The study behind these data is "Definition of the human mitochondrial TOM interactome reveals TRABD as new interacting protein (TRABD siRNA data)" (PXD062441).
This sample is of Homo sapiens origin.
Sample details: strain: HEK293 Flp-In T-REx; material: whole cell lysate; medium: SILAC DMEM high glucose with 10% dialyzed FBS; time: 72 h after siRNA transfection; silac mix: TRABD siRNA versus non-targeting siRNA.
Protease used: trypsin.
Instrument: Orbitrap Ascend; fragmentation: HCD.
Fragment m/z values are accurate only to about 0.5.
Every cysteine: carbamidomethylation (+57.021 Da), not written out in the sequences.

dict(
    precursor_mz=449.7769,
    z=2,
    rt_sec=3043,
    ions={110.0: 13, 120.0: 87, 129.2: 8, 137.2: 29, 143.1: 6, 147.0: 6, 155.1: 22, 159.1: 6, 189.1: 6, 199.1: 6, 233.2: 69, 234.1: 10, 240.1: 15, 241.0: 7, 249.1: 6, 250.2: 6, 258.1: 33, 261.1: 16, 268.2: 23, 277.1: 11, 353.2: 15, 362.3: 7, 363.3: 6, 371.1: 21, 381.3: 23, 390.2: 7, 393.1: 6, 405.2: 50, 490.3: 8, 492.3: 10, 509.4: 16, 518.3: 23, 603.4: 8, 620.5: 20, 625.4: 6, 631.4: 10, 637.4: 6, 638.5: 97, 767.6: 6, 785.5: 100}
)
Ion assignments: 155.1 y1 +K[Label:13C(6)15N(2)], 268.2 y2 +L, 381.3 y3 +I, 509.4 y4 +Q, 638.5 y5 +E, 785.5 y6 +F, 261.1 b2 +LF, 390.2 b3 +E, 518.3 b4 +Q, 631.4 b5 +I, 137.2 y1-H2O, 492.3 y4-NH3, 767.6 y6-H2O, 233.2 a2, 362.3 a3, 603.4 a5, 120.0 immonium F
First choice: LFEQILK[Label:13C(6)15N(2)] 99%
Formula: C37[13C]6H71N7[15N]2O11
Theoretical neutral mass: 897.5415 Da
Bond coverage: 6 of 6
Observed mass: 897.539 Da